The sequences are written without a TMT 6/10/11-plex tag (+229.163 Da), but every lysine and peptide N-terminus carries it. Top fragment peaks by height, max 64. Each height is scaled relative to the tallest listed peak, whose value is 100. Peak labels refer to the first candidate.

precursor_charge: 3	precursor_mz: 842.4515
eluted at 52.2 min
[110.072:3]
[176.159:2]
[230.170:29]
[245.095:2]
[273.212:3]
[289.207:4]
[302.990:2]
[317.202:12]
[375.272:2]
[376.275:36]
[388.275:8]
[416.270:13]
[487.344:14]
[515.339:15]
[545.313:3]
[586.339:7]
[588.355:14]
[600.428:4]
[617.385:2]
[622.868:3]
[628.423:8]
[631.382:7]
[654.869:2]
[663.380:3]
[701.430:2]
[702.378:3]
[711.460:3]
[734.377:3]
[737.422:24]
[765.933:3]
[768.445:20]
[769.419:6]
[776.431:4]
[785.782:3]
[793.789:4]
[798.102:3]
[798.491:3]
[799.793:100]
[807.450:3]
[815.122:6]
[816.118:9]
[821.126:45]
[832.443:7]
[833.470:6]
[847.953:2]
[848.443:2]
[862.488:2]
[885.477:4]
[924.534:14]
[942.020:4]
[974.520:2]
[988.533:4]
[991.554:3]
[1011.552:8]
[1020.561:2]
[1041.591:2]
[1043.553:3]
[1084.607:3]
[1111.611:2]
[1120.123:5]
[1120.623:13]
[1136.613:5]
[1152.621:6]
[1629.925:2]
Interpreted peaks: {"y1 +K": 376.275, "y3 +PD": 588.355, "y5 +PM[Oxidation]": 832.443, "y7 +GV": 988.533, "b1 +S": 317.202, "b2 +V": 416.270, "b3 +V": 515.339, "b4 +L": 628.423, "b6 +M[Oxidation]S": 862.488, "b10++": 663.380, "b12++ +PD": 769.419, "y5-CH4SO": 768.445, "y7-CH4SO": 924.534, "y9-CH4SO": 1136.613, "b5-CH4SO": 711.460, "b6-CH4SO": 798.491, "b10-NH3++": 654.869, "b14-CH4SO": 1629.925, "a1": 289.207, "a2": 388.275, "a3": 487.344, "a4": 600.428, "prec-CH4SO+++": 821.126, "H immonium": 110.072, "intact tag": 230.170}
Call: SVVLM[Oxidation]SHLGRPDGVPM[Oxidation]PDK
Posterior probability: 0.99
PTMs: oxidation on M5 and oxidation on M16 | Formula: C104[13C]8H187N27[15N]2O32S2 | Calculated monoisotopic mass: 2524.3547 Da | Measured neutral mass: 2524.333 Da | Order not fixed by the main ion series: M5-S6, H7-R10, P11-D12, G13-V14, P15-M16, P17-D18

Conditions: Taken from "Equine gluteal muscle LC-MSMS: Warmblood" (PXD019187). Sample from Equus caballus. Sample conditions: strain: Warmblood; material: gluteus medius muscle; mixed groups: myofibrillar myopathy and control horses in one TMT10 set; extract: RIPA buffer protein extract, tryptic peptides. Peptides were generated by digestion with trypsin. Spectra from Q Exactive HF.